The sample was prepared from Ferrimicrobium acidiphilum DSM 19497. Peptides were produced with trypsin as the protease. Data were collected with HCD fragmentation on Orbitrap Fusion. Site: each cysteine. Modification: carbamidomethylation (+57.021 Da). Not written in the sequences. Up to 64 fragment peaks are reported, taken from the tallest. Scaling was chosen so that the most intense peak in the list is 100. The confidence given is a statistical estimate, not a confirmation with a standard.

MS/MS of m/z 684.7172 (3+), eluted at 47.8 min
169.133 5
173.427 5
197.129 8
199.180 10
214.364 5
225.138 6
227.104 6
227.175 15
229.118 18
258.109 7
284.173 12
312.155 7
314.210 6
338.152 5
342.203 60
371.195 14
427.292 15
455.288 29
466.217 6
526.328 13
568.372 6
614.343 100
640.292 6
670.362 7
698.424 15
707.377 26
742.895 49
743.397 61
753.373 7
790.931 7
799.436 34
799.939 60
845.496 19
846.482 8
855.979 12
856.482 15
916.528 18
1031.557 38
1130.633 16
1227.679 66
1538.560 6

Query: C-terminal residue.
Lysine, symbol K.

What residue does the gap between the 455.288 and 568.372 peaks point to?
It works out to 113.084, which fits leucine or isoleucine (L/I) (residue mass 113.084).

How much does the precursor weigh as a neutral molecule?
Taking the proton mass 1.00728 off the m/z and then multiplying by 3 gives 2051.130 Da.

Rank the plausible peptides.
* LDILIAGEPVDAFSTIIHK [confident, 99%]

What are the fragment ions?
y2 284.173 | y6 698.424 | y7 845.496 | y8 916.528 | y9 1031.557 | y10 1130.633 | y11 1227.679 | y11^2+ 614.343 | y13^2+ 707.377 | y14^2+ 742.895 | y15^2+ 799.436 | y16^2+ 855.979 | b2 229.118 | b3 342.203 | b4 455.288 | b5 568.372 | a3 314.210 | a4 427.292 | internal-PV-CO 169.133 | internal-PV 197.129 | internal-IL-CO 199.180 | internal-EP 227.104 | internal-IL 227.175 | internal-AGE 258.109 | internal-PVD 312.155 | internal-IAGE 371.195 | y14^2+ isotope 743.397 | y15^2+ isotope 799.939 | y16^2+ isotope 856.482

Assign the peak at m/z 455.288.
m/z 455.288 is identified as b4, representing the first 4 residues (LDIL), charge 1+.